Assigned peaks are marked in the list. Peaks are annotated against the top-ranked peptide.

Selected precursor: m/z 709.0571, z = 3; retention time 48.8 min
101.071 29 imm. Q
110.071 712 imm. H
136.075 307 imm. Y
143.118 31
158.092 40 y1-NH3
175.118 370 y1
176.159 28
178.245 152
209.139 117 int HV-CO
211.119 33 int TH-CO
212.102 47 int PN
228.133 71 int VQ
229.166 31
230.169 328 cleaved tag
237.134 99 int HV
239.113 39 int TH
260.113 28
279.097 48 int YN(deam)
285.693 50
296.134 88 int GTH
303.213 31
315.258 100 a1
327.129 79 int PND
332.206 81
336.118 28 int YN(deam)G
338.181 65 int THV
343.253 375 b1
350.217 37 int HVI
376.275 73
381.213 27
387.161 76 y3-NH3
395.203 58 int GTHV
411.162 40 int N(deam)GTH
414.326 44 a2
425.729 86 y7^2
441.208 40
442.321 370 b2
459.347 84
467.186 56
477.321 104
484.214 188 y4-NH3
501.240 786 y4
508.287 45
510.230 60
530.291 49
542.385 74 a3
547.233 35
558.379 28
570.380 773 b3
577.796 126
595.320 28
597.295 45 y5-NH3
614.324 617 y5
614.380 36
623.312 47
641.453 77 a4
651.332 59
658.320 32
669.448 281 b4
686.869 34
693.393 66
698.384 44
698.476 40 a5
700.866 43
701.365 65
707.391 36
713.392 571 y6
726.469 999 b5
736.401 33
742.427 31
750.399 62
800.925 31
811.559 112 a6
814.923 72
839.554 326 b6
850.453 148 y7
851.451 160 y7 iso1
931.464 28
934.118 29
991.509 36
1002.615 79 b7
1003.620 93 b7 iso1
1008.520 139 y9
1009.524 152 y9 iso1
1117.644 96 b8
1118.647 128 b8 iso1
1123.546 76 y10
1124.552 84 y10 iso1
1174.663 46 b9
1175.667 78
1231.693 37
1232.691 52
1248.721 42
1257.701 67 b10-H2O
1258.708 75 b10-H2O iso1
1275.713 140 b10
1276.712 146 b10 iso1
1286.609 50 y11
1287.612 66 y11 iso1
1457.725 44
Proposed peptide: (tmt)-LVQVGIYN(deam)GTHVIPNDR
Chance of being right: 99%
PTMs: a TMT 6/10/11-plex tag on the N-terminus and deamidation on N8
Formula: C92[13C]4H154N25[15N]O28
Calculated mass: 2124.1530 Da
Mass error: -1.7 ppm
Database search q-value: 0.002
Source protein: Glutamate receptor ionotropic, NMDA 1 (Grin1, P35438)
Location: 361-377
Protein's organism: Mus musculus
Observed mass: 2124.149 Da

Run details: The sample comes from Mus musculus. Experimental condition: material: cerebral cortex; time: adult; extract: N-glycopeptides (HILIC and multi-lectin enrichment, PNGase F deglycosylated); fraction: 9. Protease: trypsin. Instrument used: Orbitrap Fusion Lumos. Fragmentation used: HCD.